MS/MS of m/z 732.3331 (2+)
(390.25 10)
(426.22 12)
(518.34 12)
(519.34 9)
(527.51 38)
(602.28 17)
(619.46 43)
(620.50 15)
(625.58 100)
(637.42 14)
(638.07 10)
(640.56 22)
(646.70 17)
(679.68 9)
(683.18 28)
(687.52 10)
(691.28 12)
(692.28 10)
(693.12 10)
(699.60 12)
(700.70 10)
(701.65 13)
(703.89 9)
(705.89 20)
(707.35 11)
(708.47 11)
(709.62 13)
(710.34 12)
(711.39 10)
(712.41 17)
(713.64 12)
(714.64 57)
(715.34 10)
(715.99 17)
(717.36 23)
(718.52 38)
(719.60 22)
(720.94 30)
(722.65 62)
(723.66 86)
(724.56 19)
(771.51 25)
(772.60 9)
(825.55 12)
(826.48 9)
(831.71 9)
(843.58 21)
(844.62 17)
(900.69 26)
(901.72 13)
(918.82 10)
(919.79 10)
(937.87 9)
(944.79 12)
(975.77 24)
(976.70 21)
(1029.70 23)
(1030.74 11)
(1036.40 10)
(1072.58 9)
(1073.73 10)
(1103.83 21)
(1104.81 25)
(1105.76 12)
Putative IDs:
- VDGYEEMLTHNR - 0.99
Modified residues: none; Formula: C61H94N18O22S; Theoretical neutral mass: 1462.6511 Da; Bond coverage: 8 of 11; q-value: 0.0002; Species: Selaginella moellendorffii; Observed mass: 1462.652 Da
Explained peaks:
(390.25 10) unassigned
(426.22 12) y3
(518.34 12) unassigned
(519.34 9) unassigned
(527.51 38) y4
(602.28 17) unassigned
(619.46 43) unassigned
(620.50 15) unassigned
(625.58 100) y10 2+
(637.42 14) unassigned
(638.07 10) unassigned
(640.56 22) y5
(646.70 17) unassigned
(679.68 9) unassigned
(683.18 28) y11 2+
(687.52 10) unassigned
(691.28 12) unassigned
(692.28 10) unassigned
(693.12 10) unassigned
(699.60 12) unassigned
(700.70 10) unassigned
(701.65 13) unassigned
(703.89 9) unassigned
(705.89 20) unassigned
(707.35 11) unassigned
(708.47 11) unassigned
(709.62 13) unassigned
(710.34 12) unassigned
(711.39 10) unassigned
(712.41 17) unassigned
(713.64 12) unassigned
(714.64 57) unassigned
(715.34 10) unassigned
(715.99 17) unassigned
(717.36 23) unassigned
(718.52 38) unassigned
(719.60 22) unassigned
(720.94 30) unassigned
(722.65 62) unassigned
(723.66 86) parent-H2O 2+
(724.56 19) unassigned
(771.51 25) y6
(772.60 9) y6 iso1
(825.55 12) unassigned
(826.48 9) unassigned
(831.71 9) unassigned
(843.58 21) unassigned
(844.62 17) unassigned
(900.69 26) y7
(901.72 13) y7 iso1
(918.82 10) unassigned
(919.79 10) unassigned
(937.87 9) unassigned
(944.79 12) unassigned
(975.77 24) unassigned
(976.70 21) unassigned
(1029.70 23) y8
(1030.74 11) y8 iso1
(1036.40 10) unassigned
(1072.58 9) unassigned
(1073.73 10) unassigned
(1103.83 21) unassigned
(1104.81 25) unassigned
(1105.76 12) unassigned

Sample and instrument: Source organism: Selaginella moellendorffii. The sample: run type: fraction series; material: green tissue; extract: native protein extract, size exclusion chromatography; fraction: SEC fraction 04. Digestion: trypsin. Measured on Orbitrap Fusion Lumos. Fragment m/z values are accurate only to about 0.5.